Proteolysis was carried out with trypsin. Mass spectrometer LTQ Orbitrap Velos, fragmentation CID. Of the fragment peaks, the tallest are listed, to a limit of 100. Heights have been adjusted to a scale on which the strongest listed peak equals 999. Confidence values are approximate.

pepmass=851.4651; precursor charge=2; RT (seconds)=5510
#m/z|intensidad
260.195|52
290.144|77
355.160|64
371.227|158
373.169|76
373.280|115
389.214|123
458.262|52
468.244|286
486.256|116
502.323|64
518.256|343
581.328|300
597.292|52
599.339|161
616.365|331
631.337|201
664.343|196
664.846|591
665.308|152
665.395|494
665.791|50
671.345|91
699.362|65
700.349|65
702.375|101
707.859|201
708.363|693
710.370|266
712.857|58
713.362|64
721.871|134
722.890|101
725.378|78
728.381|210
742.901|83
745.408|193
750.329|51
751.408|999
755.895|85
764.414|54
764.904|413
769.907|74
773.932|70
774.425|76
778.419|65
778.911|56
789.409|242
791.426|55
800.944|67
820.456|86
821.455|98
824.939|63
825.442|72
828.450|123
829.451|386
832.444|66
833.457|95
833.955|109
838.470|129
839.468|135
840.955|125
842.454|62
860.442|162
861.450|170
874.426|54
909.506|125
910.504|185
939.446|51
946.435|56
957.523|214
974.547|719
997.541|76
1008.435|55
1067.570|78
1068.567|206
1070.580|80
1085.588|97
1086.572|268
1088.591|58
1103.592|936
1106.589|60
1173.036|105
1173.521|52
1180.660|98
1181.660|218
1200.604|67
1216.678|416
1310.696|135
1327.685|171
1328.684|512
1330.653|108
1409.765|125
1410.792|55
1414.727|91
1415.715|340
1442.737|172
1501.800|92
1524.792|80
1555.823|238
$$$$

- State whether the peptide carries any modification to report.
  Yes; deamidation on Q7.

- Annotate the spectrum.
  260.195 -> y2, 373.280 -> y3, 502.323 -> y4, 616.365 -> y5, 745.408 -> y6, 974.547 -> y8, 1103.592 -> y9, 1216.678 -> y10, 722.890 -> y12^2+, 1501.800 -> y13, 751.408 -> y13^2+, 800.944 -> y14^2+, 373.169 -> b4, 486.256 -> b5, 599.339 -> b6, 728.381 -> b7, 957.523 -> b9, 1086.572 -> b10, 1200.604 -> b11, 1442.737 -> b13, 721.871 -> b13^2+, 1555.823 -> b14, 778.419 -> b14^2+, 828.450 -> y7-18, 1085.588 -> y9-18, 742.901 -> y13-17^2+, 355.160 -> b4-18, 468.244 -> b5-18, 581.328 -> b6-18, 710.370 -> b7-18, 838.470 -> b8-18, 1068.567 -> b10-18, 712.857 -> b13-18^2+, 713.362 -> b13-17^2+, 769.907 -> b14-17^2+, 458.262 -> a5, 842.454 -> prec-18^2+, 371.227 -> int IQ[Deamidated]K, 839.468 -> b8-18 isotope

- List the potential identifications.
  TVGDLIQ[Deamidated]KTENELLK (firm, 99%)